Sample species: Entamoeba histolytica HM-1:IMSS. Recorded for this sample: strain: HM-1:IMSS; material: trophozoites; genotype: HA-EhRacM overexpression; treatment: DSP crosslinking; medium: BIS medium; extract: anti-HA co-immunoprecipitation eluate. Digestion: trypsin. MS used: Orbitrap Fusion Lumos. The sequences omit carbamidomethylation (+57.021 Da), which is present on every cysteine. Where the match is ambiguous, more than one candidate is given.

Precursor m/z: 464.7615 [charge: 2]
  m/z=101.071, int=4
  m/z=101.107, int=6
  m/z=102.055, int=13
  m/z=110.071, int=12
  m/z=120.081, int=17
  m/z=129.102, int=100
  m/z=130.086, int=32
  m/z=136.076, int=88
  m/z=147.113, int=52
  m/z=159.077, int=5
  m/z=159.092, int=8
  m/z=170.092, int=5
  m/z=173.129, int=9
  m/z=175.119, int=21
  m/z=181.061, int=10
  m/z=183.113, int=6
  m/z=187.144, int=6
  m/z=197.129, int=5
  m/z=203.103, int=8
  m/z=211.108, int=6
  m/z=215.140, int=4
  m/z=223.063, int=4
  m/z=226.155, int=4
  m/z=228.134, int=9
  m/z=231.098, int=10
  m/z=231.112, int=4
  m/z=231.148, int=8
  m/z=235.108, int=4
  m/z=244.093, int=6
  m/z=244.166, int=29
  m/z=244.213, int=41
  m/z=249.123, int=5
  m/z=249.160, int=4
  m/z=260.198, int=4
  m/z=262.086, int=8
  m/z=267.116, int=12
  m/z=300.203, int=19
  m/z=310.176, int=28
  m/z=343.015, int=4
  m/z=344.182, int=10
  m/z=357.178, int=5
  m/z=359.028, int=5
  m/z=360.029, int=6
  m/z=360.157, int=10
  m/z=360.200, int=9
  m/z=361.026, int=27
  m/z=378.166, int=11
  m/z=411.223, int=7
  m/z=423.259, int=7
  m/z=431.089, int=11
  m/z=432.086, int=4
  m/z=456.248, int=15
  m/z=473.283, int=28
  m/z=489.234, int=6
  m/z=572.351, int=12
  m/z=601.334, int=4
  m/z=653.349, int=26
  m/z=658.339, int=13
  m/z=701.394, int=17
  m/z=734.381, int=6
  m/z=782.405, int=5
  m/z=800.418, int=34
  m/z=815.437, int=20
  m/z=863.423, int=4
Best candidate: KFTEIYK (0.99)
Modified residues: none | Mass error: +2.0 ppm | Share of listed intensity explained: 50% | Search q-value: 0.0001 | Protein match: Ubiquitin-activating enzyme, putative (EHI_020270, C4M7T9) | Residues: 939-945 | Taxon: Entamoeba histolytica | Order not shown by the fragments: T3-E4
Identified fragments: 101.11 is a1, 102.06 is imm(E), 120.08 is imm(F), 129.10 is y1-H2O, 130.09 is y1-NH3, 136.08 is imm(Y), 147.11 is y1, 310.18 is y2, 344.18 is TEI internal, 360.16 is FTE-H2O internal, 378.17 is FTE internal, 423.26 is y3, 456.25 is precursor-NH3++, 489.23 is b4-NH3, 601.33 is b5-H2O, 653.35 is y5, 782.41 is b6, 800.42 is y6